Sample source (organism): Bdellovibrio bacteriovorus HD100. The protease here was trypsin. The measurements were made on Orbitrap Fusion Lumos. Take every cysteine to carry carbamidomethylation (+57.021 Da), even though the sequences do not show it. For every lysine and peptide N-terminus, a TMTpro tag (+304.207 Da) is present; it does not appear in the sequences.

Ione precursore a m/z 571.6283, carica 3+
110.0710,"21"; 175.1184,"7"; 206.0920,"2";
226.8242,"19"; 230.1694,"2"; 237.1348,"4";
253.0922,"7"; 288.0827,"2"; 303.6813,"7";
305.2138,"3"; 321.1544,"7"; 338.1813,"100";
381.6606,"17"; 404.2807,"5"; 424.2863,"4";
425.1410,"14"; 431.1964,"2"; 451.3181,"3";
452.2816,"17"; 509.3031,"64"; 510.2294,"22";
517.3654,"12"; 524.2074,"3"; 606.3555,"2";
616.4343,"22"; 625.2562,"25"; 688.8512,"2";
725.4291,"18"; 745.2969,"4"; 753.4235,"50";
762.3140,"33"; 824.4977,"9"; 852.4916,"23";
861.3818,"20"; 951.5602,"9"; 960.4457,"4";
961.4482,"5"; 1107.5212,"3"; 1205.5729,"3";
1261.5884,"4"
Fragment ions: 175.12 -> y1 +R; 338.18 -> y2 +Y; 510.23 -> y4 +GD; 625.26 -> y5 +D; 762.31 -> y6 +H; 381.66 -> y6²⁺; 861.38 -> y7 +V; 431.20 -> y7²⁺; 960.45 -> y8 +V; 1107.52 -> y9 +F; 1261.59 -> y11 +GP; 452.28 -> b1 +F; 509.30 -> b2 +G; 606.36 -> b3 +P; 753.42 -> b4 +F; 852.49 -> b5 +V; 951.56 -> b6 +V; 321.15 -> y2-NH3; 424.29 -> a1; 725.43 -> a4; 824.50 -> a5; 237.13 -> int. VH; 253.09 -> int. HD; 288.08 -> int. DGD; 425.14 -> int. HDGD; 110.07 -> imm. H; 305.21 -> tag ion
Match: FGPFVVHDGDYR (99%)
Modified residues: only the fixed ones
Molecular formula: C74[13C]7H114N18[15N]2O21
Theoretical neutral mass: 1711.8643 Da
Intensity explained: 85%
Bond coverage: 10 of 11
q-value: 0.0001
Species: Bdellovibrio bacteriovorus
Order not fixed by the main ion series: G9-D10